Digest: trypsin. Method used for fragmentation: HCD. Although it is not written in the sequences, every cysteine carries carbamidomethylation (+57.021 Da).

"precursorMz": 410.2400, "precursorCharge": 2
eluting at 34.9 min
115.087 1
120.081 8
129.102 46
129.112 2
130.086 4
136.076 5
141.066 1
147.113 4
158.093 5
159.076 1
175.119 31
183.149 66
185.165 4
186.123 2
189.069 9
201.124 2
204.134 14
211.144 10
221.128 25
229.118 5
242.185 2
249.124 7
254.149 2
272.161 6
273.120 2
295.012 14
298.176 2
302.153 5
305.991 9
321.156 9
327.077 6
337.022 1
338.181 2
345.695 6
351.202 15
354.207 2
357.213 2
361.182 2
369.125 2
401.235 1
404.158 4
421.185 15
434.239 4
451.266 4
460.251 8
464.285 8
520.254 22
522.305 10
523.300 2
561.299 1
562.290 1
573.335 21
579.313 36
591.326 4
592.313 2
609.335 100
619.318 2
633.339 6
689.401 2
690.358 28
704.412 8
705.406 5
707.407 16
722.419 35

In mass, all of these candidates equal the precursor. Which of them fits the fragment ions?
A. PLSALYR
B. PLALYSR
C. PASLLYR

A - PLSALYR. Matches (b and y ions) = 8 for A, 4 for B and 4 for C.

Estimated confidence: very high
Fragment assignments: 609.335 = y5; 183.149 = a2; 722.419 = y6; 175.119 = y1; 351.202 = b4-H2O; 522.305 = y4; 211.144 = b2; 321.156 = y2-NH3; 464.285 = b5-H2O; 704.412 = y6-H2O; 272.161 = int. LSA; 158.093 = y1-NH3; 136.076 = Y immonium; 434.239 = y3-NH3; 591.326 = y5-H2O; 451.266 = y3; 338.181 = y2; 298.176 = b3; 201.124 = int. LS; 592.313 = y5-NH3; 129.112 = R immonium; 254.149 = int. LSA-H2O; 159.076 = int. SA; 141.066 = int. SA-H2O; 401.235 = precursor-H2O++